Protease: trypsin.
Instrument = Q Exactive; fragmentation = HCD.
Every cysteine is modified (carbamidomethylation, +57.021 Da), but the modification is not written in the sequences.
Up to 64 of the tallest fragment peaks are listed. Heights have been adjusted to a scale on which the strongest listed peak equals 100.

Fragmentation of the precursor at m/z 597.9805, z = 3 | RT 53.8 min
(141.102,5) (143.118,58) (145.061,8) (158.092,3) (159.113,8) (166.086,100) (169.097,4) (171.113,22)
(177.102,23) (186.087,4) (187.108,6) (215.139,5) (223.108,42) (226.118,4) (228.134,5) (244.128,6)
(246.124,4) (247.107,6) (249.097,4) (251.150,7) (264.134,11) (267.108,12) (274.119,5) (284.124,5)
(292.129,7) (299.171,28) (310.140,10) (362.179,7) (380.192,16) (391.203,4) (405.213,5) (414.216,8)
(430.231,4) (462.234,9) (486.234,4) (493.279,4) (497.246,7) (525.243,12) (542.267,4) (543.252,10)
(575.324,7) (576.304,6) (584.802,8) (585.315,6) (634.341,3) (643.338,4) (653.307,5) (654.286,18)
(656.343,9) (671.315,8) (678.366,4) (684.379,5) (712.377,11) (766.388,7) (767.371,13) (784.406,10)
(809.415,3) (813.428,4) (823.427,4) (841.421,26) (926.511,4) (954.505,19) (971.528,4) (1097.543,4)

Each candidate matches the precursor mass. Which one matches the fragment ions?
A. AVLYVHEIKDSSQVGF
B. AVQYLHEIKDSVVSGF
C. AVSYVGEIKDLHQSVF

B; AVQYLHEIKDSVVSGF. b and y ions with a match: 3 for A, 10 for B and 2 for C.

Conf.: very high, 99%
Fragment ions: {"a2": 143.118, "internal-SG": 145.061, "internal-SV-CO": 159.113, "y1": 166.086, "internal-SV-H2O": 169.097, "b2": 171.113, "internal-SV": 187.108, "y2": 223.108, "internal-VQ": 228.134, "internal-KD": 244.128, "internal-HE-H2O": 249.097, "internal-LH": 251.150, "internal-HE": 267.108, "y3-H2O": 292.129, "b3": 299.171, "y3": 310.140, "internal-LHE-H2O": 362.179, "internal-LHE": 380.192, "internal-QYL": 405.213, "internal-YLH": 414.216, "internal-KDSV": 430.231, "b4": 462.234, "internal-LHEI": 493.279, "internal-YLHE": 543.252, "b5": 575.324, "a6": 684.379, "b6": 712.377, "a7": 813.428, "b7": 841.421, "a8": 926.511, "b8": 954.505}